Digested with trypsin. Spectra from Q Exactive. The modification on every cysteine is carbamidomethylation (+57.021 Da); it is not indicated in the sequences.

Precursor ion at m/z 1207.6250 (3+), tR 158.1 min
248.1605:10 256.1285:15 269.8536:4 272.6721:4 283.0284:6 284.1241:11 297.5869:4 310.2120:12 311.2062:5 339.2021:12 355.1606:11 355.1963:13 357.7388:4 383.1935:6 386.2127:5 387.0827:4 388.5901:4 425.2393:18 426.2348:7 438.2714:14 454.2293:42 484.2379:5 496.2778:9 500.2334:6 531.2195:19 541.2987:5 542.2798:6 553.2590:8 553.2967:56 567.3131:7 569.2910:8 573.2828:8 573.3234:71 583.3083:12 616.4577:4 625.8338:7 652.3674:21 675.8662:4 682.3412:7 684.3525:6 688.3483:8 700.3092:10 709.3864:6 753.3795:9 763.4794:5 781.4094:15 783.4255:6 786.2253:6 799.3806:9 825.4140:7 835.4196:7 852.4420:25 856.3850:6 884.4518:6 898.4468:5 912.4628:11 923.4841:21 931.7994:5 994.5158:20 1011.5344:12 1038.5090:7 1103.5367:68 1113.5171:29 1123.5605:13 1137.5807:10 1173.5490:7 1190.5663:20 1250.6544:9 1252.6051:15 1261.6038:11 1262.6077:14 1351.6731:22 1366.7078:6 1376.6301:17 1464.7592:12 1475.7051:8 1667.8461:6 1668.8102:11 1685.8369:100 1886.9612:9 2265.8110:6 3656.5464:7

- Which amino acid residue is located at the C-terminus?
  Lysine, i.e. K.

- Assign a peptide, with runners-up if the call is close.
  VDPAAVVEAAAEEVLVTATVPLVDASPGNFDPEVTK
Probability correct: 99%
Alternative assignments: none found

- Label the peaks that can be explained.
  y2: 248.1605
int(ASP): 256.1285
int(DPA): 284.1241
int(VPL): 310.2120
int(PAAV): 339.2021
int(DPAA): 355.1606
a4: 355.1963
b4: 383.1935
int(PLVD): 425.2393
a5: 426.2348
int(PAAVV): 438.2714
b5: 454.2293
int(PLVDA): 496.2778
int(PGNFD): 531.2195
b6: 553.2967
int(PAAVVE): 567.3131
y5: 573.3234
int(PLVDAS): 583.3083
b7: 652.3674
y6: 688.3483
b8: 781.4094
y7: 835.4196
b9: 852.4420
b10: 923.4841
b11: 994.5158
y10: 1103.5367
b12: 1123.5605
y11-NH3: 1173.5490
y11: 1190.5663
b13: 1252.6051
y12: 1261.6038
y12+i: 1262.6077
b14: 1351.6731
y13: 1376.6301
b15: 1464.7592
y14: 1475.7051
y16-NH3: 1668.8102
y16: 1685.8369

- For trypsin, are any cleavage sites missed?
  No.

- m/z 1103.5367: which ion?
  The peak at m/z 1103.5367 is the ion y10, which here means the last 10 residues (PGNFDPEVTK), charge 1+.

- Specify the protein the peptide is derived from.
  Ribosome binding protein 1b (LOC115581698, A0A671V3Q8), residues 149 to 184.